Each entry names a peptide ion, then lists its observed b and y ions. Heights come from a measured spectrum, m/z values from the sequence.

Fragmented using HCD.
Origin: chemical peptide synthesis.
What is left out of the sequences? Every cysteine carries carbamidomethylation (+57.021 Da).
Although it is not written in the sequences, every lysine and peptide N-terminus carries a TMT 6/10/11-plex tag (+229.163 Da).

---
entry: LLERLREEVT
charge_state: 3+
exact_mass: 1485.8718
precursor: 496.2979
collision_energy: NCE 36
msms:
  - [120.066, 999, "y1+"]
  - [219.134, 166, "y2+"]
  - [343.254, 458, "b1+"]
  - [371.245, 916, "b4++"]
  - [451.756, 583, "y7++"]
  - [456.338, 375, "b2+"]
  - [505.837, 166, "b6++"]
  - [572.820, 208, "y9++"]
  - [585.381, 375, "b3+"]
  - [633.320, 42, "y5+"]
  - [634.880, 624, "b8++"]
  - [684.414, 125, "b9++"]
  - [746.404, 333, "y6+"]

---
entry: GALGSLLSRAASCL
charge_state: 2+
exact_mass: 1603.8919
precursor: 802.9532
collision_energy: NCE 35
msms:
  - [132.102, 40, "y1+"]
  - [287.192, 410, "b1+"]
  - [292.133, 470, "y2+"]
  - [358.229, 929, "b2+"]
  - [379.165, 180, "y3+"]
  - [471.313, 729, "b3+"]
  - [528.334, 280, "b4+"]
  - [542.837, 579, "b9++"]
  - [578.356, 160, "b10++"]
  - [613.875, 220, "b11++"]
  - [615.366, 460, "b5+"]
  - [657.391, 320, "b12++"]
  - [677.340, 100, "y6+"]
  - [728.450, 999, "b6+"]
  - [737.406, 559, "b13++"]
  - [764.372, 250, "y7+"]
  - [841.534, 719, "b7+"]
  - [877.456, 300, "y8+"]
  - [928.567, 250, "b8+"]
  - [990.540, 210, "y9+"]
  - [1077.572, 240, "y10+"]
  - [1134.594, 929, "y11+"]
  - [1226.742, 80, "b11+"]
  - [1247.678, 569, "y12+"]
  - [1313.774, 60, "b12+"]
  - [1318.715, 320, "y13+"]

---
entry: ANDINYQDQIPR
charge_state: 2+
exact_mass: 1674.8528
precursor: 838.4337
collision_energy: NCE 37
msms:
  - [175.119, 150, "y1+"]
  - [272.172, 430, "y2+"]
  - [301.207, 220, "b1+"]
  - [385.256, 80, "y3+"]
  - [415.250, 140, "b2+"]
  - [513.314, 949, "y4+"]
  - [530.277, 999, "b3+"]
  - [628.341, 70, "y5+"]
  - [643.361, 260, "b4+"]
  - [756.400, 80, "y6+"]
  - [757.404, 460, "b5+"]
  - [919.463, 90, "y7+"]
  - [920.468, 190, "b6+"]
  - [1033.506, 120, "y8+"]
  - [1048.526, 80, "b7+"]
  - [1146.590, 360, "y9+"]
  - [1163.553, 310, "b8+"]
  - [1261.617, 50, "y10+"]
  - [1291.612, 120, "b9+"]
  - [1375.660, 90, "y11+"]
  - [1404.696, 30, "b10+"]

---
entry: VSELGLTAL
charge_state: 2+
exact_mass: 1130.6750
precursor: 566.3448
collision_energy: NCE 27
msms:
  - [132.102, 205, "y1+"]
  - [203.139, 538, "y2+"]
  - [304.187, 307, "y3+"]
  - [545.313, 179, "b3+"]
  - [658.397, 487, "b4+"]
  - [715.419, 999, "b5+"]
  - [716.419, 230, "y7+"]
  - [828.503, 999, "b6+"]
  - [929.551, 666, "b7+"]
  - [1000.588, 128, "b8+"]

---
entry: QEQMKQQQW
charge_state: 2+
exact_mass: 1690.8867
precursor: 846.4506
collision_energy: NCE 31
msms:
  - [205.097, 30, "y1+"]
  - [333.156, 20, "y2+"]
  - [358.229, 230, "b1+"]
  - [487.271, 220, "b2+"]
  - [552.318, 200, "b5++"]
  - [615.330, 210, "b3+"]
  - [616.347, 330, "b6++"]
  - [680.376, 639, "b7++"]
  - [744.406, 999, "b8++"]
  - [746.370, 150, "b4+"]
  - [946.531, 220, "y5+"]
  - [1077.571, 170, "y6+"]
  - [1103.628, 110, "b5+"]
  - [1205.630, 210, "y7+"]
  - [1231.687, 90, "b6+"]
  - [1334.672, 200, "y8+"]
  - [1359.745, 60, "b7+"]